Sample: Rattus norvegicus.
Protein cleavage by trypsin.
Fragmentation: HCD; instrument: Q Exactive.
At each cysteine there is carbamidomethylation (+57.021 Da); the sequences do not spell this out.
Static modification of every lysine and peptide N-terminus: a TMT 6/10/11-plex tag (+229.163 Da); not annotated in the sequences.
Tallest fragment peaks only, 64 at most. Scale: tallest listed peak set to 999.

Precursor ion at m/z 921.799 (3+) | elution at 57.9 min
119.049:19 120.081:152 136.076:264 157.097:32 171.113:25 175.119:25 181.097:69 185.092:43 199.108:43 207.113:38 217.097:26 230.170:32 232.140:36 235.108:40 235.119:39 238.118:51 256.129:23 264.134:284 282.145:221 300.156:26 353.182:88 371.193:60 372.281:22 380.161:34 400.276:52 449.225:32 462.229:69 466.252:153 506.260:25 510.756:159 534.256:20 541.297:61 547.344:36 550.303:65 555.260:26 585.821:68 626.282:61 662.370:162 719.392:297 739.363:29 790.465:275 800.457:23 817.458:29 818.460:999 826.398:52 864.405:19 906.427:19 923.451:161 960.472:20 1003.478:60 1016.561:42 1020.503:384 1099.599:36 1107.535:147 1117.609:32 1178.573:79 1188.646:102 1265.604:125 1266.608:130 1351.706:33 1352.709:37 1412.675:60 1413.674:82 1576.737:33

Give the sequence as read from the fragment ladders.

Precursor m/z 921.799 at 3+ works out to 2762.375 Da neutral mass.

Start at 19.018 (water plus a proton) and follow the y series from the C-terminus:
y1 175.119: +156.101 = R
y2 232.140: +57.021 = G
y4 466.252: +234.112 = possibly A + Y, or F + S, or H + P
y5 626.282: +160.030 = C(+57.02)
y6 739.363: +113.081 = L/I
y7 826.398: +87.035 = S
y8 923.451: +97.053 = P
y9 1020.503: +97.052 = P
y10 1107.535: +87.032 = S
y11 1178.573: +71.038 = A
y12 1265.604: +87.031 = S
y13 1412.675: +147.071 = F
Taking the last y ion from MH+ leaves 1350.71 = a gap (residues unknown)

Starting from a proton (1.007), the b series reads from the N-terminus:
b2 400.276: +399.269 = possibly A + V, or G + L/I, after taking off the terminal +229.16
b3 547.344: +147.068 = F
b4 662.370: +115.026 = D
b5 719.392: +57.022 = G
b6 818.460: +99.068 = V
b8 1016.561: +198.101 = possibly P + T
b9 1117.609: +101.048 = T
b10 1188.646: +71.037 = A
b11 1351.706: +163.060 = Y

The steps fix <399.269>FDGV<198.101>TAYFSASPPSLC<234.112>GR, where a mass stands for residues that they leave open. Any L could be I.

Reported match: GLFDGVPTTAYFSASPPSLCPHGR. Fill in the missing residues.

Gap 399.269 -> [TMT6plex]-GL (399.268)
Gap 198.101 -> PT (198.100)
Gap 234.112 -> PH (234.112)
Whole peptide: calculated 2762.369 Da, measured 2762.375.

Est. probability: 0.99
Identified fragments: 175.119 [y1] | 232.140 [y2] | 466.252 [y4] | 626.282 [y5] | 739.363 [y6] | 826.398 [y7] | 923.451 [y8] | 462.229 [y8++] | 1020.503 [y9] | 510.756 [y9++] | 1107.535 [y10] | 1178.573 [y11] | 1265.604 [y12] | 1412.675 [y13] | 400.276 [b2] | 547.344 [b3] | 662.370 [b4] | 719.392 [b5] | 818.460 [b6] | 1016.561 [b8] | 1117.609 [b9] | 1188.646 [b10] | 1351.706 [b11] | 449.225 [y4-NH3] | 906.427 [y8-NH3] | 1003.478 [y9-NH3] | 800.457 [b6-H2O] | 1099.599 [b9-H2O] | 372.281 [a2] | 790.465 [a6] | 157.097 [int GV] | 171.113 [int PT-CO] | 181.097 [int PT-H2O] | 185.092 [int SP] | 199.108 [int PT] | 207.113 [int AY-CO] | 235.108 [int AY] | 235.119 [int PH] | 238.118 [int ASP-H2O] | 256.129 [int ASP] | 264.134 [int SPP-H2O] | 282.145 [int SPP] | 300.156 [int PTT] | 353.182 [int ASPP] | 371.193 [int PTTA] | 534.256 [int PTTAY] | 555.260 [int PPSLC] | 120.081 [imm(F)] | 136.076 [imm(Y)] | 230.170 [intact tag] | 1266.608 [y12 isotope] | 1352.709 [b11 isotope] | 1413.674 [y13 isotope]